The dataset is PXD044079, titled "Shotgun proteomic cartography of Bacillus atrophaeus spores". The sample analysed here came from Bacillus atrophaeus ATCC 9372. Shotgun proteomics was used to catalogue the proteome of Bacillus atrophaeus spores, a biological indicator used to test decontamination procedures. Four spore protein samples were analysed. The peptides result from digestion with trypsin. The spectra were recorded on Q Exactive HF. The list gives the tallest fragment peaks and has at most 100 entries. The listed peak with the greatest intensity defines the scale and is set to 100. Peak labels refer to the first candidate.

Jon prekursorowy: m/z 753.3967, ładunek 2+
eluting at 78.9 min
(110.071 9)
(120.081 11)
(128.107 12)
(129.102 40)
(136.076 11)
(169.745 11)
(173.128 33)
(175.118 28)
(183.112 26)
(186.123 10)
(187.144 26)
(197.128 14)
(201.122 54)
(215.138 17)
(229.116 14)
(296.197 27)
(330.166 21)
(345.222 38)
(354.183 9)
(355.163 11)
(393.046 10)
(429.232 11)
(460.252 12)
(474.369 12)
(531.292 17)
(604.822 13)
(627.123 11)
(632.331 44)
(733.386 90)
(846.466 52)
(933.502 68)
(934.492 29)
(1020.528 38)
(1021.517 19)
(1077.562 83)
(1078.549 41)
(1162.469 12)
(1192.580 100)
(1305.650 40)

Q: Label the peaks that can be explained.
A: y1+ (175.118), y3+ (345.222), y4+ (460.252), y5+ (531.292), y6+ (632.331), y7+ (733.386), y8+ (846.466), y9+ (933.502), y10+ (1020.528), y11+ (1077.562), y12+ (1192.580), y13+ (1305.650), b2+ (201.122), b4+ (429.232), b2-H2O+ (183.112), b3-H2O+ (296.197), a2+ (173.128), internal TL-CO (187.144), internal TL-H2O (197.128), internal TL (215.138), internal LD (229.116), internal TLD (330.166)

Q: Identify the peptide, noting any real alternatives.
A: VTLDGSSLTTADVAR, 99%

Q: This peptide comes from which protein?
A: Histidine ammonia-lyase (hutH, A0ABM5M2N5), residues 2 to 16.

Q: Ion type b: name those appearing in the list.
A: b2 and b4.

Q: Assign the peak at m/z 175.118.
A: Peak at m/z 175.118, assigned y1+: the last residue (R), charge 1+.

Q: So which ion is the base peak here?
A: The peak at m/z 1192.580 is y12+: the last 12 residues (DGSSLTTADVAR), charge 1+.